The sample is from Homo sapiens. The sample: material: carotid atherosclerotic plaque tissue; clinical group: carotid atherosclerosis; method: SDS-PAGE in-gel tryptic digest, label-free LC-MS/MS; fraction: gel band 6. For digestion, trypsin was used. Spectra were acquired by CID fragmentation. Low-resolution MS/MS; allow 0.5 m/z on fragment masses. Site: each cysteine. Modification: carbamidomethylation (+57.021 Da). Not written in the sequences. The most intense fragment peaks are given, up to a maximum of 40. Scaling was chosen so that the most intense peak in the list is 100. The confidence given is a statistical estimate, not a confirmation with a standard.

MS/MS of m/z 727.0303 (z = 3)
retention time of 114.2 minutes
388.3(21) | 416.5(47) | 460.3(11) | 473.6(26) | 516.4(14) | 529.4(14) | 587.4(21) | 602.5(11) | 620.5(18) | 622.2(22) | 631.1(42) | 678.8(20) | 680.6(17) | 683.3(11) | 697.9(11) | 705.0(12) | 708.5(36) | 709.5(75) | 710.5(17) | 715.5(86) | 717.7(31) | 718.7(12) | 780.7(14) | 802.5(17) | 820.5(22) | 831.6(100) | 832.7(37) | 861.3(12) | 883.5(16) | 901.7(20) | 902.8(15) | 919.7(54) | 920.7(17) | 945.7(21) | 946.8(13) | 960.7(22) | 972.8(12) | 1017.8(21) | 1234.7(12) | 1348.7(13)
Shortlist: {"GAGTM[Oxidation]SVSLVADENPFAQGALK": 0.90}
Calculated mass: 2178.0627 Da | Mass error: +2.9 ppm | Matched intensity: 55% | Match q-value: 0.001 | Protein's organism: Homo sapiens | Precursor neutral mass: 2178.069 Da | Termini: one end was not made by the enzyme
Peak annotations:
388.3(21) <y4> | 416.5(47) <y8^2+> | 460.3(11) <?> | 473.6(26) <y9^2+> | 516.4(14) <y5> | 529.4(14) <?> | 587.4(21) <y6> | 602.5(11) <b7-H2O> | 620.5(18) <b7> | 622.2(22) <?> | 631.1(42) <y12^2+> | 678.8(20) <?> | 680.6(17) <y13^2+> | 683.3(11) <?> | 697.9(11) <?> | 705.0(12) <?> | 708.5(36) <?> | 709.5(75) <?> | 710.5(17) <?> | 715.5(86) <?> | 717.7(31) <?> | 718.7(12) <?> | 780.7(14) <y15^2+> | 802.5(17) <b9-H2O> | 820.5(22) <b9> | 831.6(100) <y8> | 832.7(37) <?> | 861.3(12) <?> | 883.5(16) <?> | 901.7(20) <b10-H2O> | 902.8(15) <b10-H2O iso1> | 919.7(54) <b10> | 920.7(17) <b10 iso1> | 945.7(21) <y9> | 946.8(13) <y9 iso1> | 960.7(22) <b20^2+> | 972.8(12) <?> | 1017.8(21) <?> | 1234.7(12) <b13> | 1348.7(13) <b14>